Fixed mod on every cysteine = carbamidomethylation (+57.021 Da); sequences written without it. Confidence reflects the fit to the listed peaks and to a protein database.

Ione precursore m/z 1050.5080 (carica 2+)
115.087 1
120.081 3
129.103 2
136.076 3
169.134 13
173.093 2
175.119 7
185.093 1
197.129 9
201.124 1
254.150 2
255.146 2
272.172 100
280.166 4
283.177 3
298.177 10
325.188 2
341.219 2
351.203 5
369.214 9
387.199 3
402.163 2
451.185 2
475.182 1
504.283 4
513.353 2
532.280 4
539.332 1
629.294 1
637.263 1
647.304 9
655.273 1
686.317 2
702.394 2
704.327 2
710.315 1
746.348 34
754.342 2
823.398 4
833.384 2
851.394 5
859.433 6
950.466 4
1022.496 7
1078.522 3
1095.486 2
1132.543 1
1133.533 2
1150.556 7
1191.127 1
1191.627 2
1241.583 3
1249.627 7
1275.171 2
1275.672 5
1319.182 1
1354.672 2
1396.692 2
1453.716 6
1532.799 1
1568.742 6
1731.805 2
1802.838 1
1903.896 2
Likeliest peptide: PVTAYDGFVQYIPFDDPR
Confidence in the match: 99%
PTMs: none | Residues whose order the peaks leave open: P1-V2, P13-D15
Peak identities: 272.17 [y2], 746.35 [y6], 169.13 [a2], 298.18 [b3], 197.13 [b2], 369.21 [b4], 647.30 [b6], 1022.50 [y8], 175.12 [y1], 1150.56 [y9], 1249.63 [y10], 1453.72 [y12], 1568.74 [y13], 859.43 [y7], 351.20 [b4-H2O], 851.39 [b8], 280.17 [b3-H2O], 823.40 [a8], 504.28 [a5], 532.28 [b5], 950.47 [b9], 387.20 [y3], 1241.58 [b11], 1078.52 [b10], 136.08 [imm(Y)], 120.08 [imm(F)], 833.38 [b8-H2O], 1731.81 [y14], 255.15 [y2-NH3], 686.32 [b7-H2O], 1133.53 [y9-NH3], 1396.69 [y11], 704.33 [b7], 1903.90 [y16], 451.19 [int(TAYD)], 173.09 [int(TA)], 1354.67 [b12], 341.22 [a4], 201.12 [int(VT)], 1802.84 [y15], 629.29 [b6-H2O], 475.18 [int(PFDD)], 1132.54 [y9-H2O]

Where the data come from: Sample origin: Homo sapiens. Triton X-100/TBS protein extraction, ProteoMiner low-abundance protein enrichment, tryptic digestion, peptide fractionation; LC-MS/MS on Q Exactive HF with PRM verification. Recorded for this sample: material: kidney tissue; method: LC-MS/MS, Q Exactive HF. The digesting enzyme was trypsin. The peptide ions were fragmented by HCD.